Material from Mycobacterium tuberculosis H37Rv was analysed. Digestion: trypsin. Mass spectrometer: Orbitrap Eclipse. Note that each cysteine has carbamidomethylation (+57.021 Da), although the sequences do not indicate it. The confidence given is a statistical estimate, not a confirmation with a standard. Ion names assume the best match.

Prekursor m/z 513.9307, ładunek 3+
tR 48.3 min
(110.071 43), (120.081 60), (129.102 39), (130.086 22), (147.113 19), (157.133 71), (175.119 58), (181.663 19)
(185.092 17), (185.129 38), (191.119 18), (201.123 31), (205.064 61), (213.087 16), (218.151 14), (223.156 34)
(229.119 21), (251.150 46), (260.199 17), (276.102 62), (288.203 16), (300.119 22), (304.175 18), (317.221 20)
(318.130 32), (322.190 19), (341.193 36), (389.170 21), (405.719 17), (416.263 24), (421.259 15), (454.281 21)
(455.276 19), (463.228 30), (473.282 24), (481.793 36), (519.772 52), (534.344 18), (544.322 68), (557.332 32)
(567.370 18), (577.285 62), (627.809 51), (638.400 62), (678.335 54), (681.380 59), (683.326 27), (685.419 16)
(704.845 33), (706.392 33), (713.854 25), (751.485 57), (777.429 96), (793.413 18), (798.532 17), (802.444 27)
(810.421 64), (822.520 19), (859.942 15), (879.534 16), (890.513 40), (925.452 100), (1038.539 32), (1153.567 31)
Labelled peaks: 175.12 (y1), 288.20 (y2), 416.26 (y3), 544.32 (y4), 681.38 (y5), 341.19 (y5 2+), 810.42 (y6), 405.72 (y6 2+), 925.45 (y7), 463.23 (y7 2+), 1038.54 (y8), 519.77 (y8 2+), 1153.57 (y9), 577.29 (y9 2+), 627.81 (y10 2+), 678.34 (y11 2+), 713.85 (y12 2+), 185.13 (b2), 704.85 (y12-H2O 2+), 157.13 (a2), 201.12 (int. DI-CO), 229.12 (int. DI), 300.12 (int. TTD-H2O), 318.13 (int. TTD), 389.17 (int. ATTD), 110.07 (imm(H))
Rank 1: LATTDIDEHQQLR
Match confidence: 99%
PTMs: none; Molecular formula: C64H106N20O24; Calculated monoisotopic mass: 1538.7689 Da; Mass error: +0.9 ppm; Backbone bonds with an ion: 12 of 12; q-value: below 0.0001; Source protein: Uncharacterized protein Rv2001 (Rv2001, P9WLN5); Protein positions: 27-39; Taxon: Mycobacterium tuberculosis; Observed mass: 1538.770 Da; Residues the ladder does not order: none
Likely interfering peptide: HLAPSALYR/2 at m/z 514.29, with 251.15 (b2), 322.19 (b3), 706.39 (y6), 777.43 (y7), 890.51 (y8)